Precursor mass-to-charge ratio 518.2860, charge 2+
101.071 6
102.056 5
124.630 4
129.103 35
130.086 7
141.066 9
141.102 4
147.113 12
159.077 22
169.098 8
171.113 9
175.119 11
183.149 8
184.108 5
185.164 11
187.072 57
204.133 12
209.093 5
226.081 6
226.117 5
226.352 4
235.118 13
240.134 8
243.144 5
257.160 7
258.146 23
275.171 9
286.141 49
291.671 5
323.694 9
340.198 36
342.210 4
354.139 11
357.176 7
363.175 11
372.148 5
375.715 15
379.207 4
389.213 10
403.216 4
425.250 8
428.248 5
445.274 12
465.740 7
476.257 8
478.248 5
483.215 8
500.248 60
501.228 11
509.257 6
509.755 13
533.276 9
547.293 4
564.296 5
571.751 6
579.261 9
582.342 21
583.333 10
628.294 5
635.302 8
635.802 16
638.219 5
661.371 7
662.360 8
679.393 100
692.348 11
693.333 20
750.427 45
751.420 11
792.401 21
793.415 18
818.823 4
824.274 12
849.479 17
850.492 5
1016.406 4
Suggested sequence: GEVAPHQLGK, 99%
Modifications: none
Chemical formula: C45H74N14O14
Calculated monoisotopic mass: 1034.5509 Da
Mass error: +6.3 ppm
Explained intensity: 55%
Cleavages seen: 7 of 9
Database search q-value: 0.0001
Precursor neutral mass: 1034.557 Da
Residues the ladder does not order: G1-E2, Q7-L8
Fragment ions: 101.071 -> imm(Q), 102.056 -> imm(E), 129.103 -> y1-H2O, 130.086 -> y1-NH3, 141.102 -> internal AP-CO, 147.113 -> y1, 159.077 -> a2, 169.098 -> internal AP, 171.113 -> internal VA, 187.072 -> b2, 204.133 -> y2, 235.118 -> internal PH, 258.146 -> a3, 286.141 -> b3, 291.671 -> y5 2+, 340.198 -> y6 2+, 357.176 -> b4, 363.175 -> internal PHQ, 375.715 -> y7 2+, 379.207 -> internal HQL, 425.250 -> y8 2+, 428.248 -> y4-NH3, 445.274 -> y4, 582.342 -> y5, 662.360 -> y6-NH3, 679.393 -> y6, 750.427 -> y7, 849.479 -> y8

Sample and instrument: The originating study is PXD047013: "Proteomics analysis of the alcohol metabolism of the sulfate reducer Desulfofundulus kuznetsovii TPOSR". Species sampled: Desulfofundulus sp. TPOSR. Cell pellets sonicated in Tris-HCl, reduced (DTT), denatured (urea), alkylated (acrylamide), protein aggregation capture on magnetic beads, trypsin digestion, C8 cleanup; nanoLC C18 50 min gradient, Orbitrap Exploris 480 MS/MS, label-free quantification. Recorded for this sample: strain: TPOSR (DSM 110707); genome: GCF_011393055.1; material: cells; treatment: lactate (20 mM) as electron donor; time: mid-exponential phase. Protease used: trypsin. Spectra from Orbitrap Exploris 480, fragmentation method HCD.